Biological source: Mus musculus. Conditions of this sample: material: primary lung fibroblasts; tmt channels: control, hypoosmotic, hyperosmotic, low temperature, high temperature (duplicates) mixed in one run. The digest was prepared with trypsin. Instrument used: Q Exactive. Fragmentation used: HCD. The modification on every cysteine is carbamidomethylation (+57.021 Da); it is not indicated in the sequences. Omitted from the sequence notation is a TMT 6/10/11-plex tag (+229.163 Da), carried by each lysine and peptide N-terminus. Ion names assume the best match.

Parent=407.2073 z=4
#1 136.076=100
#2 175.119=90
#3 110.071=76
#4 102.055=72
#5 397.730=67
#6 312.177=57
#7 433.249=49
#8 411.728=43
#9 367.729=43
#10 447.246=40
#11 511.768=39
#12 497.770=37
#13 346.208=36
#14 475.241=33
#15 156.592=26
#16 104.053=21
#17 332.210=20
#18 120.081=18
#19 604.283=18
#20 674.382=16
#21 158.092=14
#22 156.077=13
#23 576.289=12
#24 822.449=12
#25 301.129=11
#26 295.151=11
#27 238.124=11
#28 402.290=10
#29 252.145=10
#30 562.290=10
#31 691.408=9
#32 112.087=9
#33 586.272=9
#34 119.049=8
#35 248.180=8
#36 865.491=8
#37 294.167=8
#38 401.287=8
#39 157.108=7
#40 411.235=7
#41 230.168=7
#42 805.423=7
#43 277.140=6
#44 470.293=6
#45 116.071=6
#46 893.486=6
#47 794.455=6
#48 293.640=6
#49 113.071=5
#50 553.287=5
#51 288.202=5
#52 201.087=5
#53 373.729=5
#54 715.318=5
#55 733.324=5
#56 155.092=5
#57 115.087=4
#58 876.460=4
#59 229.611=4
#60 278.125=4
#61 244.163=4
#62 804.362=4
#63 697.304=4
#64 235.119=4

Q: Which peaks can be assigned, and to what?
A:
y1 +R	175.119
y2 +H	312.177
y2++	156.592
y3 +Y	475.241
y3++	238.124
y4 +E	604.283
y5 +E	733.324
y6 +A	804.362
b2++ +RT	244.163
b4 +FG	691.408
b4++	346.208
b5 +M	822.449
b5++	411.728
b6 +A	893.486
b6++	447.246
b7++ +E	511.768
b8++ +E	576.289
y1-H2O	157.108
y1-NH3	158.092
y2-H2O	294.167
y2-NH3	295.151
y3-NH3++	229.611
y4-H2O	586.272
y4-H2O++	293.640
y5-H2O	715.318
b2-NH3	470.293
b4-NH3	674.382
b5-NH3	805.423
b6-NH3	876.460
a5	794.455
a6	865.491
internal-AE	201.087
internal-YH	301.129
immonium E	102.055
immonium M	104.053
immonium H	110.071
immonium R-NH3	112.087
immonium F	120.081
immonium Y	136.076
intact tag	230.168

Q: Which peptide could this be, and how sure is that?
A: RTFGMAEEYHR
ID confidence: almost certain

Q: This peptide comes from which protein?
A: Nuclear pore complex protein Nup93 (Nup93, Q8BJ71), residues 120 to 130.

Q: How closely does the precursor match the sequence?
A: The deviation from the calculated m/z of 407.2069 is +1.1 ppm.

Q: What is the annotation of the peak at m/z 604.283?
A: m/z 604.283 is due to y4, that is, the last 4 residues (EYHR), charge 1+.

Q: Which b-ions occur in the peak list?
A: b2, b4, b5, b6, b7 and b8.